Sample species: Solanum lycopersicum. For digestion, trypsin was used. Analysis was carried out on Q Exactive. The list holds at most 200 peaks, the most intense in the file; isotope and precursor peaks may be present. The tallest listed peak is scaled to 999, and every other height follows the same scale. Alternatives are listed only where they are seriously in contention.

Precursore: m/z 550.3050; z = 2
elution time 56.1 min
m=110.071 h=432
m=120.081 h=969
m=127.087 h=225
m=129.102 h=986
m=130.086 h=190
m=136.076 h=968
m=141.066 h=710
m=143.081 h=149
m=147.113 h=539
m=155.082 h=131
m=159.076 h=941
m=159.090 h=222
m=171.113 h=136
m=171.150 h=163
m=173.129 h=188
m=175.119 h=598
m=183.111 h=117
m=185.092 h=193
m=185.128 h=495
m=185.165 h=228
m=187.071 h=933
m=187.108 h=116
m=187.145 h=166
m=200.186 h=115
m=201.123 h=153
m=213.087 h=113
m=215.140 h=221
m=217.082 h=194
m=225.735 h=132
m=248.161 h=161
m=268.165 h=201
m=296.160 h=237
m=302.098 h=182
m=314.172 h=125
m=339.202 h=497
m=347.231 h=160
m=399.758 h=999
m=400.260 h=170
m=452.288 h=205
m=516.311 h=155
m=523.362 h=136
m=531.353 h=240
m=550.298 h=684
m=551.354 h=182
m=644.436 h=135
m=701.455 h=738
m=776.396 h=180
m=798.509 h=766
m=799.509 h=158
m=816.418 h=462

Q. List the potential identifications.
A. GEDPGLALVTK
Confidence: almost certain

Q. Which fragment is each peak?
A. 399.76 = y8²⁺, 129.10 = y1-H2O, 159.08 = a2, 187.07 = b2, 798.51 = y8, 701.46 = y7, 147.11 = y1, 339.20 = internal PGLA, 531.35 = y5, 452.29 = internal PGLAL, 268.17 = internal PGL, 130.09 = y1-NH3, 551.35 = internal PGLALV, 302.10 = b3, 400.26 = y8²⁺ M+1, 248.16 = y2, 347.23 = y3, 799.51 = y8 M+1, 644.44 = y6

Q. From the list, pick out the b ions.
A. b2 and b3.

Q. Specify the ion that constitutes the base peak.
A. That's y8²⁺ at m/z 399.758, in other words the last 8 residues (PGLALVTK), charge 2+.